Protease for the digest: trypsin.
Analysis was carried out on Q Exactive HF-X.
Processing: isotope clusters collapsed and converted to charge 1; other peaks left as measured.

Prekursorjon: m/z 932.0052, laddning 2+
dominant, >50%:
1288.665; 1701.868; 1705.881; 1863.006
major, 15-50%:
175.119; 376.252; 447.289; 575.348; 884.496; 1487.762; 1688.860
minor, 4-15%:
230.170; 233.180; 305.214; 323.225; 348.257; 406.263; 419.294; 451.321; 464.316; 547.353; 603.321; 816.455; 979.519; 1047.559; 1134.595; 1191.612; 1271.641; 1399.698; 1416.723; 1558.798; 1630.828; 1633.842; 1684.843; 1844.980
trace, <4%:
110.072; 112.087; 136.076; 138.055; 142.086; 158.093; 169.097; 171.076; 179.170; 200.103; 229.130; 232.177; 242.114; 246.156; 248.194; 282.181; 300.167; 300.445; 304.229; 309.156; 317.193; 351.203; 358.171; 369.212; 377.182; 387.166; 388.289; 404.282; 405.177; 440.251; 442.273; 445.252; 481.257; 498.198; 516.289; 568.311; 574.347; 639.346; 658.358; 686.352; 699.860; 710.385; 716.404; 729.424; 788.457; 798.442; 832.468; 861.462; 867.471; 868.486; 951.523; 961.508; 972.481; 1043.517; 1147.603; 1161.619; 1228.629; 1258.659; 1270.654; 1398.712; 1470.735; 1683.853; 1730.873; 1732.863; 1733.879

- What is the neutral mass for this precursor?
  1861.996 Da. Working: subtract the proton mass 1.00728 from the m/z, then multiply by 2.

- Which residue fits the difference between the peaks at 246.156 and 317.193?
  Subtraction gives 71.037, which matches the residue mass of alanine (A) (71.037).

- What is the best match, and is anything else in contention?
  [TMTpro]-AAQPGSYPALSAQAAR
Assignment confidence: 99%
Other contenders: nothing close

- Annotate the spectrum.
  175.119  y1
246.156  y2
317.193  y3
445.252  y4
516.289  y5
603.321  y6
716.404  y7
884.496  y9
1047.559  y10
1134.595  y11
1191.612  y12
1288.665  y13
1416.723  y14
1487.762  y15
376.252  b1
447.289  b2
575.348  b3
729.424  b5
816.455  b6
979.519  b7
1147.603  b9
158.093  y1-NH3
229.130  y2-NH3
300.167  y3-NH3
867.471  y9-NH3
1270.654  y13-H2O
1271.641  y13-NH3
1398.712  y14-H2O
1399.698  y14-NH3
699.860  y14-H2O^2
1470.735  y15-NH3
798.442  b6-H2O
961.508  b7-H2O
348.257  a1
419.294  a2
547.353  a3
788.457  a6
951.523  a7
1863.006  parent
169.097  int. PA
200.103  int. AQ
242.114  int. PGS
282.181  int. PAL
358.171  int. SAQA
369.212  int. PALS
405.177  int. PGSY
440.251  int. PALSA
568.311  int. PALSAQ
112.087  Imm-R-NH3
136.076  Imm-Y
305.214  intact tag

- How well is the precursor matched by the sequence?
  Calculated m/z: 932.0058; error: -0.7 ppm.

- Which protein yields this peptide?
  Acetyl-coenzyme A synthetase 2-like, mitochondrial (ACSS1, Q9NUB1), residues 52 to 67.